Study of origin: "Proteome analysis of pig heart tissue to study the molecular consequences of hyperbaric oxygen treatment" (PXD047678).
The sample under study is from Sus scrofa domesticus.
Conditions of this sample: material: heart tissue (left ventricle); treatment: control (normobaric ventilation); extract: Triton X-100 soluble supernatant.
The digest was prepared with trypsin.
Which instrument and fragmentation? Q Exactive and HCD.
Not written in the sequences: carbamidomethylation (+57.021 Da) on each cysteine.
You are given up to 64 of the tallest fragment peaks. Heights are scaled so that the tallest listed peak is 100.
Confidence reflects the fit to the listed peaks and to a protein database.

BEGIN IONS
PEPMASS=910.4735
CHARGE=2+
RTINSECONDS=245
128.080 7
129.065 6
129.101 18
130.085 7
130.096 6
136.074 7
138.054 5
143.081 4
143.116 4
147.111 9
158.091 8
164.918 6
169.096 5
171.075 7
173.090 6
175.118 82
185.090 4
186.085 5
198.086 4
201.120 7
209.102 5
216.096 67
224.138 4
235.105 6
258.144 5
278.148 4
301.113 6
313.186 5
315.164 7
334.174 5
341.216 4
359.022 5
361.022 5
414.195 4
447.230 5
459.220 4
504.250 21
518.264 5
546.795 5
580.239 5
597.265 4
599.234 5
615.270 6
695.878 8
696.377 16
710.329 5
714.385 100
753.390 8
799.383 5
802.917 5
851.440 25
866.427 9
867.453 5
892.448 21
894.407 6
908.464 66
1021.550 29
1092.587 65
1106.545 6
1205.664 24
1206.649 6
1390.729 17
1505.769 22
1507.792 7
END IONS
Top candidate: TNVN[Deamidated]GGAIALGHPLGGSGAR (prob. 99%)
PTMs: deamidation on N4 | Elemental formula: C76H126N26O26 | Explained intensity: 73% | Bonds covered: 12 of 19 | From protein: Acetyl-CoA acyltransferase 2 (ACAA2, A0A8D0NUH5) | Residues: 341-360 | Organism: Sus scrofa
Assigned peaks: 129.07 is internal GA; 158.09 is y1-NH3; 175.12 is y1; 186.09 is internal GGA; 198.09 is b2-H2O; 216.10 is b2; 301.11 is internal N[Deamidated]GGA; 313.19 is internal GAIA; 315.16 is b3; 447.23 is y5; 504.25 is y6; 546.80 is y12^2+; 597.27 is b7-H2O; 615.27 is b7; 695.88 is y16^2+; 696.38 is y8-H2O; 714.39 is y8; 753.39 is y17^2+; 799.38 is b9; 802.92 is y18^2+; 851.44 is y9; 908.46 is y10; 1021.55 is y11; 1092.59 is y12; 1106.55 is b12; 1205.66 is y13; 1390.73 is y16; 1505.77 is y17